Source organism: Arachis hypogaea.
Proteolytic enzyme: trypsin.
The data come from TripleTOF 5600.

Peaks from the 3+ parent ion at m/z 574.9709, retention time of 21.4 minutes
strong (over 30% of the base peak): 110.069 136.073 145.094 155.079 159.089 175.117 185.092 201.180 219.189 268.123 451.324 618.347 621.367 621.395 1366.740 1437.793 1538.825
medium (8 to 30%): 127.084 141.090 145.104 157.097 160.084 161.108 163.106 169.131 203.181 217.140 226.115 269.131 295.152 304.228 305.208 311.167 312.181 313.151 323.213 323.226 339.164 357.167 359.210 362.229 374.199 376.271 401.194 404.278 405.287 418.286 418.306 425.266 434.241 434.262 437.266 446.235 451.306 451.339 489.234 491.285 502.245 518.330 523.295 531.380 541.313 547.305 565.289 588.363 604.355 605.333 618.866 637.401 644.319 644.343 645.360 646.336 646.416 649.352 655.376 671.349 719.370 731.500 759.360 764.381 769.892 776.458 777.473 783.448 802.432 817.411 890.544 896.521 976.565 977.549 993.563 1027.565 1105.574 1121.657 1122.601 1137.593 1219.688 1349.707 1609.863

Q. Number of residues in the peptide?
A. It contains 15 residues.

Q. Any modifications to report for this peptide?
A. Yes, it bears acetylation on the N-terminus.

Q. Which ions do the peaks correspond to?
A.
imm. H: 110.069
a2: 157.097
y1: 175.117
b2: 185.092
y2-NH3: 295.152
y2: 312.181
b4-H2O: 339.164
y3: 425.266
y5-NH3: 604.355
y10++: 618.347
y5: 621.395
y6: 777.473
y8: 993.563
y9-NH3: 1105.574
y9: 1122.601
y11-NH3: 1349.707
y11: 1366.740
y12: 1437.793
y13: 1538.825
y14: 1609.863

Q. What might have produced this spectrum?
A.
1. [Acetyl]-AATAMLESERPVIHR - 99%

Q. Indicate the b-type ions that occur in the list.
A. b2.